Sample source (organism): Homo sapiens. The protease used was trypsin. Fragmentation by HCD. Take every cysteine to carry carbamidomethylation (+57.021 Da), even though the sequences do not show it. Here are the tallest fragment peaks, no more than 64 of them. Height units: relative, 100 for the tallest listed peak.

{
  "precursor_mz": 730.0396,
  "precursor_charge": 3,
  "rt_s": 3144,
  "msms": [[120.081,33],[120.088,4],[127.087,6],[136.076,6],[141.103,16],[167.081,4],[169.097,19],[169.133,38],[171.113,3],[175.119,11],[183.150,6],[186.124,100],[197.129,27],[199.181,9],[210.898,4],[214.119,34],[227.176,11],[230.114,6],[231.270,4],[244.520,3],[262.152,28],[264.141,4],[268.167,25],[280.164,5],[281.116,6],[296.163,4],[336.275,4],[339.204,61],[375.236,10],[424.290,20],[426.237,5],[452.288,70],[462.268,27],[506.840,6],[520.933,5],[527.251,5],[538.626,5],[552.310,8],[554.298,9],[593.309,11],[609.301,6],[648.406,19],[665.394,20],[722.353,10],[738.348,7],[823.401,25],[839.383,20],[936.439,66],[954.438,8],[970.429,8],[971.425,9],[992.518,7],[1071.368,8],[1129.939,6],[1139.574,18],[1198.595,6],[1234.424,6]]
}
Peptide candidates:
* NVPVAALPVTQQM(ox)TEMSISR (confidence 0.95)
* NVPVAALPVTQQMTEM(ox)SISR (confidence 0.05)
The peaks do not settle the modification site.
Modified residues: oxidation on M13
Chemical formula: C92H158N26O31S2
Mass error: -2.7 ppm
Protein: AN1-type zinc finger protein 5 (ZFAND5, O76080)
Observed mass: 2187.097 Da
Annotated peaks, assuming the first: 186.124 a2; 452.288 PVAAL internal; 339.204 PVAA internal; 214.119 b2; 262.152 y2; 462.268 y4; 268.167 PVA internal; 823.401 y7; 665.394 b7; 593.309 y5; 175.119 y1; 722.353 y6; 375.236 y3; 971.425 y8 M+1; 554.298 PVTQQ internal; 970.429 y8; 552.310 b6; 426.237 PVTQ internal